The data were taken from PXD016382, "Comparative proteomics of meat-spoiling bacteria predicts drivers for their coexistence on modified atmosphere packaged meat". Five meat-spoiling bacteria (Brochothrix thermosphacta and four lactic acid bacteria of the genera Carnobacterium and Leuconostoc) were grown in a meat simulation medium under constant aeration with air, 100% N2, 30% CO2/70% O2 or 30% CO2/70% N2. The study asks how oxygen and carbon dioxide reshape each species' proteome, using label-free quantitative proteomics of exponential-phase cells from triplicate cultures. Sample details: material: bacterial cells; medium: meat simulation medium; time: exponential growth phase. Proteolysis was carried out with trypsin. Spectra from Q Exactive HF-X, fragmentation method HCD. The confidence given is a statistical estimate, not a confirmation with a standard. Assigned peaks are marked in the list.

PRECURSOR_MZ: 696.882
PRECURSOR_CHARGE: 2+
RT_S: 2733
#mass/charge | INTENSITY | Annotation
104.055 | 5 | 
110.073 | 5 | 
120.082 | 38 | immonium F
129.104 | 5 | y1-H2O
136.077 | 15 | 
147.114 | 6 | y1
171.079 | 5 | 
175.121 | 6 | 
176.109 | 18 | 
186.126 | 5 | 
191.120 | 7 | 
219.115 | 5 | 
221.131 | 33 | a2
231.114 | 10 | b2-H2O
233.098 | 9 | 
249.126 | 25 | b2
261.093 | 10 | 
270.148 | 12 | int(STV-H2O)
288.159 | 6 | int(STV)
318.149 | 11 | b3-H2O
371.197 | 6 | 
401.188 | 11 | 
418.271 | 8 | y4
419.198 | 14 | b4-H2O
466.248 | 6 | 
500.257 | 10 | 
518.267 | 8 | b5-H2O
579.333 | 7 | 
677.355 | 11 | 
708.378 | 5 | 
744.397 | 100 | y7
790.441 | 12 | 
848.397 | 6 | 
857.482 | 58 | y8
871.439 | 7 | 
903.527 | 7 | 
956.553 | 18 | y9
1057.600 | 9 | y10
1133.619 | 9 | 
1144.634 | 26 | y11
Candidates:
#1 FTSTVLPNDASLK 99%
Theoretical neutral mass: 1391.7296 Da; Share of listed intensity explained: 68%; Cleavages seen: 7 of 12; Neutral mass: 1391.749 Da; Residues whose order the peaks leave open: F1-T2, P7-D9, A10-L12